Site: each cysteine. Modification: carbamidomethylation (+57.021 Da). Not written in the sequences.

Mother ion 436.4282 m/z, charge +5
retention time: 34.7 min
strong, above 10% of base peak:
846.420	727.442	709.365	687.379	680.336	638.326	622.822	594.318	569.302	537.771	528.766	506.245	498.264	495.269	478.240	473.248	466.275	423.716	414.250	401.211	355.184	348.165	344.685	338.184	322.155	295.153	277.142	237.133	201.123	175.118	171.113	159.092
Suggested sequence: VKWYK[GG]DGIEVHAGDKYR
Match confidence: leaning, 80%
Runners-up: VK[GG]WYKDGIEVHAGDKYR [doubtful, 15%]
Too few site-determining ions to place the modification firmly.
Protein match: Titin (Ttn, A2ASS6); Position in protein: 2211-2227; Taxon: Mus musculus; Neutral mass: 2177.105 Da
Peaks accounted for under the best match:
159.092 → imm. W
171.113 → GI internal
175.118 → y1
237.133 → VH internal
338.184 → y2
355.184 → y6++
414.250 → b3
423.716 → y7++
466.275 → y3
473.248 → y8++
528.766 → y9-H2O++
537.771 → y9++
594.318 → y10++
622.822 → y11++
638.326 → y5
680.336 → y12++
709.365 → y6
846.420 → y7

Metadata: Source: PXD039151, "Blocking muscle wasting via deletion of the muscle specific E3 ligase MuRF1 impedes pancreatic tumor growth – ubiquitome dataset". Sample source (organism): Mus musculus. The study asks whether the muscle-specific E3 ubiquitin ligase MuRF1 is required for muscle wasting caused by pancreatic cancer. Wild-type and MuRF1 knockout mice received orthotopic KPC pancreatic tumor cells or saline (sham), and tibialis anterior muscles were collected over tumor progression. This dataset covers the ubiquitinome, measured on pooled muscle samples per group. The enzyme used for digestion was trypsin. MS instrument: Orbitrap Fusion Lumos | fragmentation: HCD.